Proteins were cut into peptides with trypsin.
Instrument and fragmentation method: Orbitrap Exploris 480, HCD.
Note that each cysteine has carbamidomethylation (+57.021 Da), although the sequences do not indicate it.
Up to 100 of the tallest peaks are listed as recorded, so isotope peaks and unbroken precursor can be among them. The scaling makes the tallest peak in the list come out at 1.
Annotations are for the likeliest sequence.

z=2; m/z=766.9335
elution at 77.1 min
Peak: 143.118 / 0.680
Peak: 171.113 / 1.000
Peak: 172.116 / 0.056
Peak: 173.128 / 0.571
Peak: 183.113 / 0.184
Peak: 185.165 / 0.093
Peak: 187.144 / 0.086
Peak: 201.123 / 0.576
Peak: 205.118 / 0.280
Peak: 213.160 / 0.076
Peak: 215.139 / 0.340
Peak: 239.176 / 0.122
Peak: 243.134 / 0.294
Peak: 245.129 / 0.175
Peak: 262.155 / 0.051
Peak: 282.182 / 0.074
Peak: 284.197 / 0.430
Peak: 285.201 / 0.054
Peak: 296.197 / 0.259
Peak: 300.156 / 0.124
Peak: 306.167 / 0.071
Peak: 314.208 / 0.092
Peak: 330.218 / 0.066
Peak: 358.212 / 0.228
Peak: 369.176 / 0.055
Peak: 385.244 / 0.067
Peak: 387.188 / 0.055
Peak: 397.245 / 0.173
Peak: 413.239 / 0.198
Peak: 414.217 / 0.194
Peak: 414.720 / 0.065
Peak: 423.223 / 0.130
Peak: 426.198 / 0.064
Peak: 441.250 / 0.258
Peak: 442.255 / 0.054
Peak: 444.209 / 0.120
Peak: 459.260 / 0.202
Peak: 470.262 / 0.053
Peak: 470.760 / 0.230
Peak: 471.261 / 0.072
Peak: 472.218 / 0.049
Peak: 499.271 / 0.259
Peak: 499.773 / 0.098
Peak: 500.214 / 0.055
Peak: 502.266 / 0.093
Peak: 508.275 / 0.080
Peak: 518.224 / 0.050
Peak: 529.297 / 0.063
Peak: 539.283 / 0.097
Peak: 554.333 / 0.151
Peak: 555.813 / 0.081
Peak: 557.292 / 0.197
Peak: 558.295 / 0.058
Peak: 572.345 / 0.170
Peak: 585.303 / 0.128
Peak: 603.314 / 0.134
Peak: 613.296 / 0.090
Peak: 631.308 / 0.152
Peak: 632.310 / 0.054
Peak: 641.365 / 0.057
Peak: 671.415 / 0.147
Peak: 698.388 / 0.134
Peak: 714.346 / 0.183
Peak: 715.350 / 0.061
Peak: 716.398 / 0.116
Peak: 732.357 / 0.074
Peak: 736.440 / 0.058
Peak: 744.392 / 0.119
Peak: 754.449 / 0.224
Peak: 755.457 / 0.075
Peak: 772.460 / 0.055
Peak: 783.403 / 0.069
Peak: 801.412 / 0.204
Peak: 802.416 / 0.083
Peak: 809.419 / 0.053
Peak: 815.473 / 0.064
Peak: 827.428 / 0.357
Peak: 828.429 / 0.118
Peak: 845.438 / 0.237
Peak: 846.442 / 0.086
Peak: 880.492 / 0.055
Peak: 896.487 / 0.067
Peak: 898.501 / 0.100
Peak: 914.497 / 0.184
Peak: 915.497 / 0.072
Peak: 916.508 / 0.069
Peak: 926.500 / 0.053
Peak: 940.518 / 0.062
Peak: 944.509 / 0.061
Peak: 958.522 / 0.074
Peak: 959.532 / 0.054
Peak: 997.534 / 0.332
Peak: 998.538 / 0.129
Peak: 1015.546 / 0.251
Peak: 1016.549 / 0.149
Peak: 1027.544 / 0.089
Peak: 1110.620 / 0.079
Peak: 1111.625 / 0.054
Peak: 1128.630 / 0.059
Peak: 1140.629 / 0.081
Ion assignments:
205.118: y2 +VS
306.167: y3 +T
171.113: b2 +AV
284.197: b3 +I
413.239: b4 +E
470.262: b5 +G
557.292: b6 +S
801.412: b8 +PF
914.497: b9 +I
1015.546: b10 +T
1128.630: b11 +L
539.283: b6-H2O
783.403: b8-H2O
896.487: b9-H2O
997.534: b10-H2O
1110.620: b11-H2O
143.118: a2
385.244: a4
529.297: a6
296.197: int. TLV-H2O
300.156: int. IEG
314.208: int. TLV
358.212: int. PFI
387.188: int. IEGS
459.260: int. PFIT
572.345: int. PFITL
671.415: int. PFITLV
172.116: b2 M+1
285.201: b3 M+1
558.295: b6 M+1
802.416: b8 M+1
915.497: b9 M+1
998.538: b10-H2O M+1
1016.549: b10 M+1
1111.625: b11-H2O M+1
Peptide: AVIEGSPFITLVTVS
How sure: 0.99
Modifications: none
Chemical formula: C71H117N15O22
Precursor mass error: +1.8 ppm
Explained intensity: 43%
Bond coverage: 11 of 14
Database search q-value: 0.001
Measured neutral mass: 1531.852 Da
Specificity: one end was not made by the enzyme